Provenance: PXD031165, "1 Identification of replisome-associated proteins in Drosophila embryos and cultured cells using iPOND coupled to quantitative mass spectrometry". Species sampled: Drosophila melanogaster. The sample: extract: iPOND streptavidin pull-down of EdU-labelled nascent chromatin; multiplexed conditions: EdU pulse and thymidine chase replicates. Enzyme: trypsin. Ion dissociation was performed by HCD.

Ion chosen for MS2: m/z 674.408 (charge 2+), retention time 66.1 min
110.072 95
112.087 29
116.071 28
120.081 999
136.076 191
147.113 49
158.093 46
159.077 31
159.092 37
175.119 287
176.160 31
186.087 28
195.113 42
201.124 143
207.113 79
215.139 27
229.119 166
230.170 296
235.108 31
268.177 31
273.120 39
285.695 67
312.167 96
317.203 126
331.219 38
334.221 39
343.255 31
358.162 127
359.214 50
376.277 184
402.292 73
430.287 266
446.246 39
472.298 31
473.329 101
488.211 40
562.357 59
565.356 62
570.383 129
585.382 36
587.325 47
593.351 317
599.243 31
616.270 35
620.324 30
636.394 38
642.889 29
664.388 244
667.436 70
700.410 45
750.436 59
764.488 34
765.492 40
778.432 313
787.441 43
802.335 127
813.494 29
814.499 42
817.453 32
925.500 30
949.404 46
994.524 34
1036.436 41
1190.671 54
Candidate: DLEILPPPPK(tmt) (confidence 99%)
Mods: a TMT 6/10/11-plex tag on K10
Molecular formula: C61[13C]4H107N12[15N]O17
Calculated mass: 1346.8012 Da
Intensity explained: 27%
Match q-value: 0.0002
Organism: Drosophila melanogaster
Observed mass: 1346.801 Da
Fragment annotation:
ion	m/z
a2	201.124
b2	229.119
intact tag	230.170
b3	358.162
y1	376.277
y2	473.329
y3	570.383
y4	667.436
a7	750.436
y5	764.488
b7	778.432